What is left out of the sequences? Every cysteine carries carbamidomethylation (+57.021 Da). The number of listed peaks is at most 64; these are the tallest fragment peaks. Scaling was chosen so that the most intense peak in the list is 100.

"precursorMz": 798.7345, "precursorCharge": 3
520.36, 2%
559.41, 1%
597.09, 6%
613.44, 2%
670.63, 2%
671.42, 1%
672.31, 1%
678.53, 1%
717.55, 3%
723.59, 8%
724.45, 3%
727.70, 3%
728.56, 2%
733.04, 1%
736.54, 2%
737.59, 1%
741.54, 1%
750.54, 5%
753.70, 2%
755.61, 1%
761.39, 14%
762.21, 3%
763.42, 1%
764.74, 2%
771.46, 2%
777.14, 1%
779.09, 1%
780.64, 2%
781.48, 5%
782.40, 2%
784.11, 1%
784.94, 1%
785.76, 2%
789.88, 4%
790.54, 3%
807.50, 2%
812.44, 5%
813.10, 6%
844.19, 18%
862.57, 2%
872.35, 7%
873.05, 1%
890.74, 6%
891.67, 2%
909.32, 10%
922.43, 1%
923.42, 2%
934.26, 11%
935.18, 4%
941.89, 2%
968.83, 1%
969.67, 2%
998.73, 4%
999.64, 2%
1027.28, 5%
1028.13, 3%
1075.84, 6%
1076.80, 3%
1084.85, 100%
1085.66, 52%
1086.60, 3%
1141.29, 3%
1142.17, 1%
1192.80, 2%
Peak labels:
  812.44 y14^2
  890.74 y16^2
  934.26 y17^2
  998.73 y18^2
  1027.28 y19^2
  1084.85 y20^2
  723.59 y20^3
  1141.29 y21^2
  761.39 y21^3
  771.46 b8
  923.42 b10-H2O
Best hit: LLN(deam)GESGVGLIDRFDASEFPTR
Probability: 0.70
Competing matches: -

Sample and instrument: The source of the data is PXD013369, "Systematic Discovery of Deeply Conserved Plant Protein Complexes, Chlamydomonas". The sample was obtained from Chlamydomonas reinhardtii. Sample details: run type: fraction series; material: whole cells; fraction: 50. Proteins were proteolysed with trypsin. Fragmentation used: CID. Low-resolution MS/MS; allow 0.5 m/z on fragment masses.